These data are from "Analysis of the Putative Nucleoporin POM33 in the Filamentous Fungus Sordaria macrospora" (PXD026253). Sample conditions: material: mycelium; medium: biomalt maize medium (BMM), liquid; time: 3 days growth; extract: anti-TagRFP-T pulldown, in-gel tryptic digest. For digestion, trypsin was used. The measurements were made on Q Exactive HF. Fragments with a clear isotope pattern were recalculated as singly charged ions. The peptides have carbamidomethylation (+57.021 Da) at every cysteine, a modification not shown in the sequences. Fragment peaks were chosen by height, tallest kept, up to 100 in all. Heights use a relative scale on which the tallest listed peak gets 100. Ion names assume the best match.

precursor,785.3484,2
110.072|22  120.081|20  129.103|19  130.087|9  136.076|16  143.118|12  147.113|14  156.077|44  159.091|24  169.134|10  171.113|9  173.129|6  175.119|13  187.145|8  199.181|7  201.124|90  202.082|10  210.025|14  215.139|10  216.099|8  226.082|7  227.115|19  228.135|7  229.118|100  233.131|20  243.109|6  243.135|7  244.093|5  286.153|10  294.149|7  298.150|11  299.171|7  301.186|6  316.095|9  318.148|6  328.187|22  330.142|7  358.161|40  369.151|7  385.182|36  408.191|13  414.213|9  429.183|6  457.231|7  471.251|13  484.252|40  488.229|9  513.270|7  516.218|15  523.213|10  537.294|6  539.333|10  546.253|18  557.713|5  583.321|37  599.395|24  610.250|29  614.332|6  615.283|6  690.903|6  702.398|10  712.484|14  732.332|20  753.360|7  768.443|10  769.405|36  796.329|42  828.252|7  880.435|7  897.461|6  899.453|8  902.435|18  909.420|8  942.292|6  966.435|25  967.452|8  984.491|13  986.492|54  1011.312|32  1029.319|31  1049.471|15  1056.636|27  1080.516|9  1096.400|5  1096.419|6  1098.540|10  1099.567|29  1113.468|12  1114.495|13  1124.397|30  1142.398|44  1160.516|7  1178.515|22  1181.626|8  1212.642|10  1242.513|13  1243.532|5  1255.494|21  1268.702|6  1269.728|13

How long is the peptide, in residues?
13 residues long.

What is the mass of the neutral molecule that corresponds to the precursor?
The calculation (m/z − 1.00728) × 2 returns 1568.682 Da.

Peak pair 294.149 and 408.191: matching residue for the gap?
The two peaks differ by 114.042; this matches asparagine (N), residue mass 114.043.

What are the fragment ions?
m/z 147.113: y1 +K
m/z 294.149: y2 +M(ox)
m/z 408.191: y3 +N
m/z 523.213: y4 +D
m/z 610.250: y5 +S
m/z 796.329: y6 +W
m/z 909.420: y7 +L
m/z 966.435: y8 +G
m/z 1113.468: y9 +M(ox)
m/z 1242.513: y10 +E
m/z 229.118: b2 +DL
m/z 328.187: b3 +V
m/z 457.231: b4 +E
m/z 129.103: y1-H2O
m/z 130.087: y1-NH3
m/z 546.253: y5-CH4SO
m/z 732.332: y6-CH4SO
m/z 902.435: y8-CH4SO
m/z 1049.471: y9-CH4SO
m/z 1178.515: y10-CH4SO
m/z 201.124: a2
m/z 318.148: internal M(ox)GL
m/z 159.091: W immonium

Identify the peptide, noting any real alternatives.
DLVEM(ox)GLWSDNM(ox)K
Assignment confidence: secure, 99%
Next best: none

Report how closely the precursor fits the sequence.
The deviation from the calculated m/z of 785.3498 is -1.8 ppm.

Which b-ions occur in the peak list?
b2, b3 and b4.

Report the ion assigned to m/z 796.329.
The peak at m/z 796.329 comes from y6, that is, the last 6 residues (WSDNMK), charge 1+.